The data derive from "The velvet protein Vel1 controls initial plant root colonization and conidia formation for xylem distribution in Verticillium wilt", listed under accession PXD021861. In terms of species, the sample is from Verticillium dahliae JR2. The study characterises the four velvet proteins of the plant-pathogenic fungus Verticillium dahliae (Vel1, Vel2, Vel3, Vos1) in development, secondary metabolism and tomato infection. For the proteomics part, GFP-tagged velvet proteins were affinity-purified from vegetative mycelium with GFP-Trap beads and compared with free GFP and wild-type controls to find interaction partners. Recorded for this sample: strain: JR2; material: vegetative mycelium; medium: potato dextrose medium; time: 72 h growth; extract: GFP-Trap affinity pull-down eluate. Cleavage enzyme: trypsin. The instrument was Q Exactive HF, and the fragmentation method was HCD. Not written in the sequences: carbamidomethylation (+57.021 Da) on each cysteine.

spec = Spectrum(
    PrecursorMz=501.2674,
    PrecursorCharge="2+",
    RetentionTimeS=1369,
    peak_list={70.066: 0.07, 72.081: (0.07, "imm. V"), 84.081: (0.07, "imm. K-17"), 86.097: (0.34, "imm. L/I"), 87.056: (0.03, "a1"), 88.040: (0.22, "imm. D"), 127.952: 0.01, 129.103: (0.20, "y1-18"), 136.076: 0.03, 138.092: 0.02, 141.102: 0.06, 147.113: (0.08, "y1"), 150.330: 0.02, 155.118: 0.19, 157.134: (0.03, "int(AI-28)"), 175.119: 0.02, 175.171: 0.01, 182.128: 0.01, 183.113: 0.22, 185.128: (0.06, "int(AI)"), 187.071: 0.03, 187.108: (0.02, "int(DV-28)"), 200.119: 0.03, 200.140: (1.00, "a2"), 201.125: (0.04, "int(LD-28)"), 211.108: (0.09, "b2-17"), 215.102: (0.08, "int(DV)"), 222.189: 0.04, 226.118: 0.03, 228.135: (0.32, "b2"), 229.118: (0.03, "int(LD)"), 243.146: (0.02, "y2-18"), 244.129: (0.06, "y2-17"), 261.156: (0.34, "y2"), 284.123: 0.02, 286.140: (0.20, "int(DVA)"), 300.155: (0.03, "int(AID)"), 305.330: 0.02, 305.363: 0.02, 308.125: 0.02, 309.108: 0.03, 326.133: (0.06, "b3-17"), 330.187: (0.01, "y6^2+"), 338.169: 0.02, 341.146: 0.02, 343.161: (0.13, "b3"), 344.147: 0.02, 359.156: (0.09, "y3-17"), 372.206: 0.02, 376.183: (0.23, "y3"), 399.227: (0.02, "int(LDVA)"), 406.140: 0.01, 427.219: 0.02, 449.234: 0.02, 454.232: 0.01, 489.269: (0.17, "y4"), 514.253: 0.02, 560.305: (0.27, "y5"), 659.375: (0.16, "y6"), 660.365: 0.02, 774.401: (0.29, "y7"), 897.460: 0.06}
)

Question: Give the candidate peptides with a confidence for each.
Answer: NLDVAIDNK - near certain

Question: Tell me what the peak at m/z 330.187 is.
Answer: Identity of m/z 330.187: y6^2+ - the last 6 residues (VAIDNK), charge 2+.